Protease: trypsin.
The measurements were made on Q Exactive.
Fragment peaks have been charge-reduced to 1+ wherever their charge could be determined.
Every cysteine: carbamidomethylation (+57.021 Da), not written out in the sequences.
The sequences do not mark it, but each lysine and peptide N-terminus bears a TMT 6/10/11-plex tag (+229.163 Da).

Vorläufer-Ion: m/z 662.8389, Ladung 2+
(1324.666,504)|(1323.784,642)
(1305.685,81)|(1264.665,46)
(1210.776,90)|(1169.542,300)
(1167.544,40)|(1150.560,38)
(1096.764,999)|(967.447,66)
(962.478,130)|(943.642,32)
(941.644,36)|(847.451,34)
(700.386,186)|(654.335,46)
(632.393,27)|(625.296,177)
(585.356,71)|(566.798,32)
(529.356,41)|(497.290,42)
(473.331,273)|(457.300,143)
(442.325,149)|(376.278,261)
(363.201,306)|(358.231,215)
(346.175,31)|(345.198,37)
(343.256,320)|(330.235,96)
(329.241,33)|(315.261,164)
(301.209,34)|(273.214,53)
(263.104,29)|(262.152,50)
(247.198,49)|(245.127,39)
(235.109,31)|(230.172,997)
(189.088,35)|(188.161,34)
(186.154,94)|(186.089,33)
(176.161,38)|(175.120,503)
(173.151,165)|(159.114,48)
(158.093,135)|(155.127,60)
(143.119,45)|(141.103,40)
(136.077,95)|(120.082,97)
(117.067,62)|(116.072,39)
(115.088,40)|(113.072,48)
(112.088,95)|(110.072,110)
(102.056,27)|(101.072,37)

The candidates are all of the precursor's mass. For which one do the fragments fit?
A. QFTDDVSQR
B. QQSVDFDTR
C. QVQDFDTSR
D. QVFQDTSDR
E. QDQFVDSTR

C fits best.

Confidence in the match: confident
Assigned peaks: 175.120 (y1 +R); 262.152 (y2 +S); 363.201 (y3 +T); 625.296 (y5 +FD); 967.447 (y8 +VQD); 358.231 (b1 +Q); 457.300 (b2 +V); 585.356 (b3 +Q); 700.386 (b4 +D); 847.451 (b5 +F); 962.478 (b6 +D); 1150.560 (b8 +TS); 158.093 (y1-NH3); 245.127 (y2-NH3); 346.175 (y3-NH3); 330.235 (a1); 654.335 (prec-NH3++); 1324.666 (prec); 101.072 (immonium Q); 112.088 (immonium R-NH3); 120.082 (immonium F); 230.172 (whole tag)